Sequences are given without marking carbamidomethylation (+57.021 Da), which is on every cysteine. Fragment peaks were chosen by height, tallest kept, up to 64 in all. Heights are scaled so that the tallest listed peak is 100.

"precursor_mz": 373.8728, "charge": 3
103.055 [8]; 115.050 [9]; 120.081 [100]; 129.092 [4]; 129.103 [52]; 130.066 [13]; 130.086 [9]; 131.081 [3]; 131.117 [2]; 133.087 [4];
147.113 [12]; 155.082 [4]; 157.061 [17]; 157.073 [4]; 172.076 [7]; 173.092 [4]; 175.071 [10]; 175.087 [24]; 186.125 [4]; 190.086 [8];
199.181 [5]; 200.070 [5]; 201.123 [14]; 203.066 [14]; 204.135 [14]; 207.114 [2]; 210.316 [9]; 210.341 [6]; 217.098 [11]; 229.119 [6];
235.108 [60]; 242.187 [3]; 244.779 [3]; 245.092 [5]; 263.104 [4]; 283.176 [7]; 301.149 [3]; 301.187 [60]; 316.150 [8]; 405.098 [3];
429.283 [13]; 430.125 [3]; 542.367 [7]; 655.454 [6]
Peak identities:
147.11,y1
204.14,y2
301.19,y3
429.28,y4
542.37,y5
655.45,y6
263.10,b2
129.10,y1-H2O
130.09,y1-NH3
186.13,y2-H2O
283.18,y3-H2O
245.09,b2-H2O
235.11,a2
155.08,internal PG
175.07,internal SD-CO
201.12,internal DL-CO
203.07,internal SD
229.12,internal DL
242.19,internal LK
316.15,internal SDL
120.08,immonium F
Putative peptide: DFSDLLKPGK
Est. probability: 99%
Alternative assignments: none found
Elemental formula: C51H82N12O16
Theoretical neutral mass: 1118.5972 Da
Precursor error: -0.5 ppm
Matched intensity: 73%
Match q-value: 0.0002
Organism: Cupriavidus necator
Neutral mass: 1118.597 Da
Order not shown by the fragments: D1-F2, S3-D4

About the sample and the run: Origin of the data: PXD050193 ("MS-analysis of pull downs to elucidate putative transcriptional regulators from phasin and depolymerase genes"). Sample origin: Cupriavidus necator H16. Conditions of this sample: strain: Re2058/pCB113 (derived from H16); material: promoter pull-down eluate from crude protein extract; medium: mineral salts medium with canola oil and urea; treatment: promoter DNA pull-down. Proteolytic enzyme: trypsin. Measurements were performed with Q Exactive HF as the instrument. These are deconvoluted peaks, so an ion of higher charge, the precursor included, can appear at its 1+ m/z.